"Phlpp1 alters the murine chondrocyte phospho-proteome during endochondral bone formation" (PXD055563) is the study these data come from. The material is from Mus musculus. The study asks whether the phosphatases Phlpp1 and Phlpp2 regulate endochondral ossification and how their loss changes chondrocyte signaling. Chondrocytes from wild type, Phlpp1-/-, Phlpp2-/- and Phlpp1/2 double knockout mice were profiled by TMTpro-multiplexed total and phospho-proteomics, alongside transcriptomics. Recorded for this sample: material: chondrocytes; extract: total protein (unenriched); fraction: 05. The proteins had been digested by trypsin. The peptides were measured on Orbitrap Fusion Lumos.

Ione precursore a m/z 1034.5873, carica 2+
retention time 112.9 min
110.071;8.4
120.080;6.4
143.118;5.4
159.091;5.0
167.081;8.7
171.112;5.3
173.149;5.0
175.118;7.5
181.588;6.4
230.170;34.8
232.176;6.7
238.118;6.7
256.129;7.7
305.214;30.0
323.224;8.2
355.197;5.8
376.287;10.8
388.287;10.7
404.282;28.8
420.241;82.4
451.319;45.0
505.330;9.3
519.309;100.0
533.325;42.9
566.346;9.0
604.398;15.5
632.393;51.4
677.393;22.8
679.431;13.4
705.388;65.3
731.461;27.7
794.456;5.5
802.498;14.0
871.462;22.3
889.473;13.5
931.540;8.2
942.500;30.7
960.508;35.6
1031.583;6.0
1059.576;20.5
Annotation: 451.319 y1 +K[TMTpro], 566.346 y2 +D, 679.431 y3 +L, 794.456 y4 +D, 420.241 b1 +[TMTpro]-D, 533.325 b2 +I, 632.393 b3 +V, 731.461 b4 +V, 802.498 b5 +A, 931.540 b6 +E, 505.330 a2, 604.398 a3, 305.214 whole tag
Peptide call: [TMTpro]-DIVVAETLEDLDK[TMTpro]
Reliability: almost certain
PTMs: a TMTpro tag on the N-terminus and a TMTpro tag on K13; Theoretical neutral mass: 2067.1596 Da; Cleavages seen: 10 of 12; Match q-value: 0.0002; From protein: Reticulocalbin-3 (Rcn3, Q8BH97); Neutral mass: 2067.160 Da; Order taken from the database: T7-E9